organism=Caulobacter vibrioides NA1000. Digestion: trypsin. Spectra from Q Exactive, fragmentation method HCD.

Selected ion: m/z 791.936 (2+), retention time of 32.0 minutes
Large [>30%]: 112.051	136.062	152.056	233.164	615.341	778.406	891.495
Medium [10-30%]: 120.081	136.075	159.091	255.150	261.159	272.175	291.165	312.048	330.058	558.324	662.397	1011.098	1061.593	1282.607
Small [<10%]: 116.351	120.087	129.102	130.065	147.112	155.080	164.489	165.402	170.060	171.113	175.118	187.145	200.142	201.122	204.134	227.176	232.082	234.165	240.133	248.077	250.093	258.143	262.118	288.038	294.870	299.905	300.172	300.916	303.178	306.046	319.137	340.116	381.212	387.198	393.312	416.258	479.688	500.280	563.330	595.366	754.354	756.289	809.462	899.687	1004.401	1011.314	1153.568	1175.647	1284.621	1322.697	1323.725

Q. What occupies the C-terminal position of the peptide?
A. K (lysine).

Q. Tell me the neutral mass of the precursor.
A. It comes to 1581.857 Da, via (m/z − 1.00728) × 2.

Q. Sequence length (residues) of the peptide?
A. 15 residues in total.

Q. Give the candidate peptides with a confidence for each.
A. FLFNGLLYGPAVSGK
ID confidence: confident

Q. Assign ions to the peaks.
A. 147.11 y_1 | 204.13 y_2 | 291.17 y_3 | 558.32 y_6 | 615.34 y_7 | 778.41 y_8 | 891.50 y_9 | 1061.59 y_11 | 1175.65 y_12 | 1322.70 y_13 | 261.16 b_2 | 129.10 y_1-H2O | 233.16 a_2 | 240.13 int(AVS-H2O) | 258.14 int(AVS) | 319.14 int(FNG) | 120.08 Imm-F | 136.08 Imm-Y
Probable co-eluting peptide: WLEDDNFVFLGAR [z=2] - 175.12 y_1 | 300.17 b_2 | 303.18 y_3 | 416.26 y_4 | 563.33 y_5 | 662.40 y_6 | 809.46 y_7 | 1282.61 y_11